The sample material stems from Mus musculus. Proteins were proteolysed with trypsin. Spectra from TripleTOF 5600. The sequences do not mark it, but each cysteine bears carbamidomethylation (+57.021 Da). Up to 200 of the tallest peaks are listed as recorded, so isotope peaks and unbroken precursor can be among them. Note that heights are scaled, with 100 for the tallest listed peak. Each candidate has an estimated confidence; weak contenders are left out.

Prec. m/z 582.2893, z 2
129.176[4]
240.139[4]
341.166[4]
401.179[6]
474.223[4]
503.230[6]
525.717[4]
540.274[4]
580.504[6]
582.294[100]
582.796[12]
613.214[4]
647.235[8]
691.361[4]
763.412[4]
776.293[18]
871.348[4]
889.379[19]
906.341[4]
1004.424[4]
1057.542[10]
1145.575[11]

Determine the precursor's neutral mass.
Computed: 1162.564 Da. Method: (m/z − 1.00728) × 2.

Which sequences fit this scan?
ERDMDELKK
Posterior probability: 99%
Close rivals: -

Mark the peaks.
b3 at 401.179; p++ at 582.294; p++ iso1 at 582.796; b5 at 647.235; y6 at 763.412; b6 at 776.293; b7-H2O at 871.348; b7 at 889.379